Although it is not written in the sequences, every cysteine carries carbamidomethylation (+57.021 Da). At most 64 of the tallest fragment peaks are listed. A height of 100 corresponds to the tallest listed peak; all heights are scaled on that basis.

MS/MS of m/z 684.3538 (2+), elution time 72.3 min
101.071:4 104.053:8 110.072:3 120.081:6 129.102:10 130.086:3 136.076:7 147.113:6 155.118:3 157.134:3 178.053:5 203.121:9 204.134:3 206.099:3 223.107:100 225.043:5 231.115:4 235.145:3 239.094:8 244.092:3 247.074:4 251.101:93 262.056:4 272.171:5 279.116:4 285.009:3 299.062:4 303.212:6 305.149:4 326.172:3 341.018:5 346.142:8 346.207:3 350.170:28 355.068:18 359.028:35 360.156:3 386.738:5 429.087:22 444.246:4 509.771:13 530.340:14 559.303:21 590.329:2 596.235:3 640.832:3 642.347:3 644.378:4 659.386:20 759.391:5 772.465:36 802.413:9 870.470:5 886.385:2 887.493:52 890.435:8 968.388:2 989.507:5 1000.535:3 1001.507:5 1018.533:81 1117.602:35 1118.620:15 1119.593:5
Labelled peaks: 147.113 = y1 +K, 303.212 = y2 +R, 530.340 = y4 +NI, 659.386 = y5 +E, 772.465 = y6 +L, 386.738 = y6^2, 887.493 = y7 +D, 444.246 = y7^2, 1018.533 = y8 +M, 509.771 = y8^2, 1117.602 = y9 +V, 559.303 = y9^2, 640.832 = y10^2 +Y, 251.101 = b2 +SY, 350.170 = b3 +V, 596.235 = b5 +MD, 129.102 = y1-H2O, 130.086 = y1-NH3, 870.470 = y7-NH3, 1001.507 = y8-NH3, 223.107 = a2, 203.121 = int(VM-CO), 231.115 = int(VM), 244.092 = int(EN), 247.074 = int(MD), 346.142 = int(VMD), 360.156 = int(MDL), 104.053 = M immonium, 136.076 = Y immonium
Best match: SYVMDLENIRK
P(correct): 99%
PTMs: none
Formula: C59H98N16O19S
Precursor mass error: +1.1 ppm
Species: Bacillus atrophaeus
Order not fixed by the main ion series: N8-I9

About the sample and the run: Sample source (organism): Bacillus atrophaeus ATCC 9372. The digesting enzyme was trypsin. Instrument: Q Exactive HF.